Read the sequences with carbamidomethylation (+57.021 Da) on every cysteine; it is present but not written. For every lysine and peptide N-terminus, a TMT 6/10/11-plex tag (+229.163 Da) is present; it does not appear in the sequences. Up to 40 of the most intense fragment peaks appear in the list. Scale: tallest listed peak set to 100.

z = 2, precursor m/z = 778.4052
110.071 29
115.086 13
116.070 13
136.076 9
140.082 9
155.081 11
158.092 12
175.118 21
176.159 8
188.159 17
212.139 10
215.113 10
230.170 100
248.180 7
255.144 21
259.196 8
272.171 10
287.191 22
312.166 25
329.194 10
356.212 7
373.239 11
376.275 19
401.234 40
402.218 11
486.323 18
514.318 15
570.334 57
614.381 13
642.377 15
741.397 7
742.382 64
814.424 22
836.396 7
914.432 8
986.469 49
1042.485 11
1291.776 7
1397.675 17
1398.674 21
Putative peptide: GNLGAGN[+0.9840]GN[+0.9840]LQGPR - confident, 99%
Chemical formula: C61[13C]4H107N20[15N]O23; Bond coverage: 9 of 13; Protein's organism: Homo sapiens; Order not shown by the fragments: G4-A5, G6-N7, G8-N9, L10-Q11
Fragment assignments: 230.170 [whole tag], 742.382 [y_7], 570.334 [y_5], 986.469 [b_9], 401.234 [b_2], 312.166 [y_3-NH3], 814.424 [b_7], 287.191 [b_1], 255.144 [y_2-NH3], 175.118 [y_1], 486.323 [a_3], 642.377 [b_5], 514.318 [b_3], 614.381 [a_5], 158.092 [y_1-NH3], 155.081 [int(GP)], 373.239 [a_2], 1042.485 [y_11], 272.171 [y_2], 329.194 [y_3], 259.196 [a_1], 914.432 [y_9]

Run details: Organism(s): Homo sapiens. The sample: strain: KKU-100; material: biliary tract cancer cells; extract: whole proteome. Protein digestion was performed with trypsin. The instrument was Q Exactive.